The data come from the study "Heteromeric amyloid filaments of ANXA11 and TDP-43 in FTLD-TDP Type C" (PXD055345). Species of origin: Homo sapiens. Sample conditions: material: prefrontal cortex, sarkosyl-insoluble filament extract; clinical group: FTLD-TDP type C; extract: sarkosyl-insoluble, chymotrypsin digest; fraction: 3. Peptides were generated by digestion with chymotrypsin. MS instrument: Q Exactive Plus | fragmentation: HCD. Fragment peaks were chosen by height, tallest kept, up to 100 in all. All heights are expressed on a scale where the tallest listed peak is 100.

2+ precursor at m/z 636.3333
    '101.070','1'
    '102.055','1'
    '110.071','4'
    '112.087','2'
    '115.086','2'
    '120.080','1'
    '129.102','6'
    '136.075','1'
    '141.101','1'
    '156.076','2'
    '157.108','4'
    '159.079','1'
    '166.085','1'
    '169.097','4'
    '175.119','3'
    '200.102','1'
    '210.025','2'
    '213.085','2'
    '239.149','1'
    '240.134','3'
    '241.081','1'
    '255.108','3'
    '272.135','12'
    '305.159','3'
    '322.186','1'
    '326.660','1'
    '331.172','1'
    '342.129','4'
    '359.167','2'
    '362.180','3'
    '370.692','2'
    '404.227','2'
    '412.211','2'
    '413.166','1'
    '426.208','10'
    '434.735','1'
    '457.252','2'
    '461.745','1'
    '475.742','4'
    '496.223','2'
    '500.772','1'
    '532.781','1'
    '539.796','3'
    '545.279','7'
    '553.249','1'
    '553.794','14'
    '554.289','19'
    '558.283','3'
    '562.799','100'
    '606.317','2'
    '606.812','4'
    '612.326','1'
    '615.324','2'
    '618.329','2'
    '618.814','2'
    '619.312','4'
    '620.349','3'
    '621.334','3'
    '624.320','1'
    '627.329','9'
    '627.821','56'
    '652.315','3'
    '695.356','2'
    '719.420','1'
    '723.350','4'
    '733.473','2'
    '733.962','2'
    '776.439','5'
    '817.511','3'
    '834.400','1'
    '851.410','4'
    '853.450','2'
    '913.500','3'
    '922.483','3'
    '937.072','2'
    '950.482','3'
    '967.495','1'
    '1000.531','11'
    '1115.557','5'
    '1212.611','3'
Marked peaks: 101.070 immonium Q, 110.071 immonium H, 112.087 immonium R-NH3, 120.080 immonium F, 166.085 y_1, 200.102 internal AQ, 255.108 b_2-NH3, 272.135 b_2, 305.159 y_2-NH3, 322.186 y_2, 326.660 b_6++, 331.172 a_3, 359.167 b_3, 362.180 b_7++, 404.227 y_3-NH3, 426.208 b_8++, 457.252 y_8++, 475.742 b_9++, 496.223 b_4, 500.772 y_9++, 545.279 b_10-NH3++, 553.249 b_5, 553.794 b_10++, 558.283 y_10++, 620.349 y_5, 624.320 a_6, 627.329 parent-H2O++, 627.821 parent-NH3++, 652.315 b_6, 695.356 a_7, 719.420 y_6, 723.350 b_7, 776.439 y_7, 851.410 b_8, 913.500 y_8, 922.483 a_9, 950.482 b_9, 1000.531 y_9, 1115.557 y_10
Ranking:
* RDSHGVAQVRF | near certain, 99%
Formula: C54H86N20O16
Cleavages seen: 10 of 10
Protein: Small ribosomal subunit protein uS15 (RPS13, P62277)
Residues: 55-65
Organism: Homo sapiens
Neutral mass: 1270.652 Da
Residues whose order the peaks leave open: none